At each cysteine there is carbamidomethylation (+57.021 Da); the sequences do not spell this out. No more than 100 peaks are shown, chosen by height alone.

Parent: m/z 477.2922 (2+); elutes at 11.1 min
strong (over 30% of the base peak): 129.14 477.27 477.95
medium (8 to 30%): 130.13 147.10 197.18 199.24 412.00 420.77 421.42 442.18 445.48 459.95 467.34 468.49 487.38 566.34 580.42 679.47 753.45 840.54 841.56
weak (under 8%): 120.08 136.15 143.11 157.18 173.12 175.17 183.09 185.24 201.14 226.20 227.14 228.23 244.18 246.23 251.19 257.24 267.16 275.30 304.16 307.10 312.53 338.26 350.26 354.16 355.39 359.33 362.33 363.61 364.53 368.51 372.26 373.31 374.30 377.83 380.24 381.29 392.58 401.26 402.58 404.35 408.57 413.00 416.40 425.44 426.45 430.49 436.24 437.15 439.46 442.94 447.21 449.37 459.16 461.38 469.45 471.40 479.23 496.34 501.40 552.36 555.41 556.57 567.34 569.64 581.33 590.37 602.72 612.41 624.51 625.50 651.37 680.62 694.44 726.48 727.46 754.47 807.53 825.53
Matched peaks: y1 +K at 147.10, y2 +K at 275.30, y3 +V at 374.30, y4 +I at 487.38, y4++ at 244.18, y5 +H at 624.51, y6 +E at 753.45, y7 +S at 840.54, y7++ at 420.77, b2 +LS at 201.14, b4 +EH at 467.34, b5 +I at 580.42, b6 +V at 679.47, b7 +K at 807.53, y1-H2O at 129.14, y2-H2O at 257.24, b2-H2O at 183.09, a2 at 173.12, prec-H2O++ at 468.49, b6 M+1 at 680.62, y6 M+1 at 754.47, y7 M+1 at 841.56
What it could be: {"LSEHIVKK": "99%"}
Modifications: none
Molecular formula: C43H76N12O12
Explained intensity: 32%
Bond coverage: 7 of 7
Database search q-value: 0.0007
Species: Exaiptasia diaphana
Residues the ladder does not order: none

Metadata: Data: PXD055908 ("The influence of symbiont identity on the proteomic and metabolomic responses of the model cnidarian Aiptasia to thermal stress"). Biological source: Exaiptasia diaphana. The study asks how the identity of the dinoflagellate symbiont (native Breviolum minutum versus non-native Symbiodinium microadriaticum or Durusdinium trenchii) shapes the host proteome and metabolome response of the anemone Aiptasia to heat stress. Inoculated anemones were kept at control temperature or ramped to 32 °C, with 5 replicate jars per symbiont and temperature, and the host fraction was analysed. Sample details: material: host tissue fraction (symbionts removed). The proteins underwent trypsin digestion. Tandem mass spectra were obtained on Orbitrap Fusion Lumos by means of HCD fragmentation. Fragment tolerance: 0.5 m/z.